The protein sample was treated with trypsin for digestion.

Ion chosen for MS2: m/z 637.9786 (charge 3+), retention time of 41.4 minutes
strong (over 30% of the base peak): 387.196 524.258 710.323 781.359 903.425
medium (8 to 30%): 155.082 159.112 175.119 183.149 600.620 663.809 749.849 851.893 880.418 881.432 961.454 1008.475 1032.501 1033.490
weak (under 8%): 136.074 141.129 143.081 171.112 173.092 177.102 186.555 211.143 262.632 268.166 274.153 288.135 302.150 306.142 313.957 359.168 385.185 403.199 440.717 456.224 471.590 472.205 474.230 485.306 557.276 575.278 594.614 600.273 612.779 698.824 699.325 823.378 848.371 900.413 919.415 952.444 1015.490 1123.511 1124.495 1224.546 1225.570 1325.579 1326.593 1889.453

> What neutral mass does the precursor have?
From (m/z − 1.00728) × 3 we get 1910.914 Da.

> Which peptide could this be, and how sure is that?
LPGFTATTDGAVAADHPDR (99%)

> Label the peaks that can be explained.
143.081,internal AA
155.082,internal PG
171.112,internal AV
173.092,internal TA
175.119,y1
183.149,a2
211.143,b2
262.632,y4++
268.166,b3
288.135,internal GFT-H2O
302.150,internal PGF
306.142,internal GFT
387.196,y3
403.199,internal PGFT
440.717,y8++
524.258,y4
575.278,internal PGFTAT
612.779,y12++
698.824,y14++
710.323,y6
781.359,y7
880.418,y8
961.454,b10
1008.475,y10
1032.501,b11
1123.511,y11
1224.546,y12

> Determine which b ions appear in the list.
b2, b3, b10 and b11.

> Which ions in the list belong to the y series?
y1, y3, y4, y6, y7, y8, y10, y11, y12 and y14.